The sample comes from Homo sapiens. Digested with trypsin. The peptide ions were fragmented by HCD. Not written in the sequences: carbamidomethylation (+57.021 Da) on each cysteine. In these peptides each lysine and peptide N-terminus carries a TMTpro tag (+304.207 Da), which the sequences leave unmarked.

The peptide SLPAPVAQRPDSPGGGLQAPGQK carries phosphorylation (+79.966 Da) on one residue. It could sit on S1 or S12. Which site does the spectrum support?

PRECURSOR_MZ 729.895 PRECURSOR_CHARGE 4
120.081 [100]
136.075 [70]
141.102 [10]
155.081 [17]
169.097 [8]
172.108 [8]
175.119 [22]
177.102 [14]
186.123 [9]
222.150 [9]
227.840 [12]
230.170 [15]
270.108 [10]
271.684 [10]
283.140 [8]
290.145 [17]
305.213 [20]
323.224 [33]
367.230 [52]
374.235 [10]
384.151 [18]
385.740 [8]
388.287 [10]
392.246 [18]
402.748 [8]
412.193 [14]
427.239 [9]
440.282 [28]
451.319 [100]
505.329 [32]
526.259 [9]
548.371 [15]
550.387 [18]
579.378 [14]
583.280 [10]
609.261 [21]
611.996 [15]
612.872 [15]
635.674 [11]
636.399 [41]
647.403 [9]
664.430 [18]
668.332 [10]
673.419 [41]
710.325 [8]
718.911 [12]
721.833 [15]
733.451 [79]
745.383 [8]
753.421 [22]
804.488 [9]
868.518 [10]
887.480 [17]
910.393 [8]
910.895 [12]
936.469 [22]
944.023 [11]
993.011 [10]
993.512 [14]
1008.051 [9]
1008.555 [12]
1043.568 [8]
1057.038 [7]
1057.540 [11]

A modification at S12 accounts for b1 at 392.246, b2 at 505.329 and b4 at 673.419, whereas one at S1 does not. Site: S12. Peptide: SLPAPVAQRPDS[Phospho]PGGGLQAPGQK.

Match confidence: 99%
Peak annotations: 451.319 = y1, 733.451 = y4, 367.230 = y4^2, 673.419 = b4, 636.399 = y3, 505.329 = b2, 936.469 = b16^2, 753.421 = b12-H3PO4^2, 305.213 = whole tag, 392.246 = b1, 155.081 = internal PG, 887.480 = b16-H3PO4^2, 612.872 = b9^2, 993.512 = b17^2 13C, 579.378 = y2, 718.911 = b11^2, 1008.555 = b18-H3PO4^2 13C, 1057.540 = b18^2 13C, 944.023 = b17-H3PO4^2, 993.011 = b17^2, 141.102 = internal PA-CO, 804.488 = y5, 1008.051 = b18-H3PO4^2, 169.097 = internal PA, 1043.568 = b19-H3PO4^2, 402.748 = y5^2, 283.140 = internal PGQ, 1057.038 = b18^2